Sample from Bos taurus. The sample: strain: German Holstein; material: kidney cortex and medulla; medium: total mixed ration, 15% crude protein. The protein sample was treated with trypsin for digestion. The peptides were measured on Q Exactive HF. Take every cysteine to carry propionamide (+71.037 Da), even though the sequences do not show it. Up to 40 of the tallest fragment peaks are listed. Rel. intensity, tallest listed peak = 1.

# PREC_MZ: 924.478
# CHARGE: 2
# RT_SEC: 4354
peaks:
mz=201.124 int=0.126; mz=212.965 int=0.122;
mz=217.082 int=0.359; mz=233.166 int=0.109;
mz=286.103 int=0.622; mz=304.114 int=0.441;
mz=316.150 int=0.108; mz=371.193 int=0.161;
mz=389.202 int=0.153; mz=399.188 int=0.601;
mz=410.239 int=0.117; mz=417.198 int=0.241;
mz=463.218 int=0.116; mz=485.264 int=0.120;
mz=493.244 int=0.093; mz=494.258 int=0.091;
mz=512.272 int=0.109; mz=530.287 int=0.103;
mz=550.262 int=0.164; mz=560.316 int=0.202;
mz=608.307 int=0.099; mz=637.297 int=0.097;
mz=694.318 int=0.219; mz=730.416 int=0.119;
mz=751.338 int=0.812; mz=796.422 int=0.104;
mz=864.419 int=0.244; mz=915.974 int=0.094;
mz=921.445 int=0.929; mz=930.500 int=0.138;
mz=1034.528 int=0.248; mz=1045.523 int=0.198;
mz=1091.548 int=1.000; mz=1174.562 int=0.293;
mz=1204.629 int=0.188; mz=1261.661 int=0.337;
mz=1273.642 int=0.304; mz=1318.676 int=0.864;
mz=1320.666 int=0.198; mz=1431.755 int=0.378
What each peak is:
- y2-NH3, 201.12
- b2, 217.08
- b3-H2O, 286.10
- b3, 304.11
- a4, 389.20
- b4-H2O, 399.19
- b4, 417.20
- y4, 493.24
- b5-H2O, 512.27
- b5, 530.29
- y5, 550.26
- y6, 637.30
- y7, 694.32
- y8, 751.34
- b9-H2O, 796.42
- y9, 864.42
- prec-NH3++, 915.97
- y10, 921.45
- y11, 1034.53
- y12, 1091.55
- y13, 1204.63
- y14, 1261.66
- y15, 1318.68
- y16, 1431.76
Peptide candidates:
1) SESILGGLGLGLGGSGCTAK | 99%
Mods: only the fixed ones | Calculated mass: 1846.9459 Da | Cleavages seen: 15 of 19 | Species: Bos taurus | Stretches of unproven order: S1-E2, C17-K20
Further peaks fit a co-eluting peptide: IFSEVVEDAEAVSAVQR (2+, m/z 924.97): y5 560.32, y7 730.42, y9 930.50, y10 1045.52, y11 1174.56, y12 1273.64